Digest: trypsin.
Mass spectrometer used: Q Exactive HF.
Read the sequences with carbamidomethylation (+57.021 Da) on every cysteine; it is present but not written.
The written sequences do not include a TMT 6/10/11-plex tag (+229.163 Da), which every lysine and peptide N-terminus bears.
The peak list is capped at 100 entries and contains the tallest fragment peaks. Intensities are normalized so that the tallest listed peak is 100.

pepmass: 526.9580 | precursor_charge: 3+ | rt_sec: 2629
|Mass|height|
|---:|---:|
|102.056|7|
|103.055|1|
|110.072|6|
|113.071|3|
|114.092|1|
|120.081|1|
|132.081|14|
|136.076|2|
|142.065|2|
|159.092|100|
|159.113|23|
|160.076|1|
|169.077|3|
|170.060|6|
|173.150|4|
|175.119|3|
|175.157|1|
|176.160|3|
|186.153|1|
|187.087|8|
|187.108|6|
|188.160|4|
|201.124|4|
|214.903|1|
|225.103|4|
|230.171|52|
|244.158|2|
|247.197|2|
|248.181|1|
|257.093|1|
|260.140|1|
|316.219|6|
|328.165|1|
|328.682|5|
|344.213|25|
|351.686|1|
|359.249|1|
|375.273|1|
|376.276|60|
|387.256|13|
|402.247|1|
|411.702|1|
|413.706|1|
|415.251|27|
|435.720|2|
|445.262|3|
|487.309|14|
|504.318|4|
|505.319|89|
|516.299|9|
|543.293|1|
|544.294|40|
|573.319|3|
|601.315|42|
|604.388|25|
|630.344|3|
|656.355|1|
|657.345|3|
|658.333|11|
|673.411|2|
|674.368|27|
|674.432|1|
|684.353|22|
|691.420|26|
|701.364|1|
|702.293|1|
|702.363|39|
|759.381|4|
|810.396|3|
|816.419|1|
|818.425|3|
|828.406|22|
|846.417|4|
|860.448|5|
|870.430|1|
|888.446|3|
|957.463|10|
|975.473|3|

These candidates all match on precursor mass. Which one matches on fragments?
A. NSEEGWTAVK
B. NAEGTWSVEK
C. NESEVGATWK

Selected: B, NAEGTWSVEK.

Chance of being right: 0.99
Interpreted peaks:
102.056: Imm-E
159.092: Imm-W
159.113: internal SV-CO
187.108: internal SV
230.171: whole tag
244.158: y2-H2O(2+)
316.219: a1
344.213: b1
359.249: y1-NH3
376.276: y1
387.256: a2
415.251: b2
487.309: y2-H2O
505.319: y2
516.299: a3
544.294: b3
573.319: a4
601.315: b4
604.388: y3
673.411: y4-H2O
674.368: a5
684.353: b5-H2O
691.420: y4
702.363: b5
860.448: a6
870.430: b6-H2O
888.446: b6
957.463: b7-H2O
975.473: b7